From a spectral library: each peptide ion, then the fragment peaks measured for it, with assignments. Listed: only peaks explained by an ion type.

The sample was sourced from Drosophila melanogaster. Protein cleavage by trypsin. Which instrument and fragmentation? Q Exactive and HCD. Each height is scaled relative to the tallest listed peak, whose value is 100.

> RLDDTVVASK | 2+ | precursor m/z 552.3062
101.108 7 immonium K
112.087 6 immonium R-17
129.102 73 y1-18
130.086 36 y1-17
147.113 65 y1
171.113 6 internal VA
216.134 25 y2-18
234.145 79 y2
287.171 6 y3-18
305.182 46 y3
341.679 5 b6-18^2+
350.685 5 b6^2+
385.219 15 b3
400.219 11 b7^2+
404.249 17 y4
483.222 6 b4-17
500.246 37 b4
543.304 10 parent-18^2+
543.794 12 parent-17^2+
583.284 9 b5-18
601.293 39 b5
604.366 6 y6
672.366 22 a6
682.353 6 b6-18
683.341 6 b6-17
700.362 100 b6
771.436 27 a7
782.407 6 b7-17
799.431 73 b7
842.472 32 a8
870.467 45 b8
929.507 13 a9
939.480 6 b9-18
957.497 20 b9
Confidence: 99%

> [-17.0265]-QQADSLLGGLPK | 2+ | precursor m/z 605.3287
101.071 13 immonium Q
129.102 40 y1-18
130.086 7 y1-17
147.113 21 y1
212.103 16 a2
226.155 23 y2-18
228.134 5 internal LGG
240.098 62 b2
244.165 100 y2
256.093 12 internal ADS-18
274.102 8 internal ADS
283.140 10 a3
294.109 5 b3-17
311.135 27 b3
325.186 5 internal GGLP
341.218 11 internal LLGG
357.249 5 y3
414.269 8 y4
426.161 13 b4
471.292 40 y5
495.184 19 b5-18
513.194 19 b5
584.376 34 y6
608.266 10 b6-18
697.458 11 y7
784.491 18 y8
899.525 11 y9
970.548 5 y10
Confidence: 99%

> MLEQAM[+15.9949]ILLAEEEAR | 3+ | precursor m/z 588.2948
102.055 28 immonium E
104.053 12 immonium M
158.092 9 y1-17
175.119 37 y1
217.137 31 a2
245.132 11 b2
246.156 36 y2
375.199 16 y3
504.241 33 y4
573.268 26 b5
633.283 43 y5
704.320 100 y6
720.304 35 b6
817.404 93 y7
833.387 22 b7
930.488 21 y8
Confidence: 99%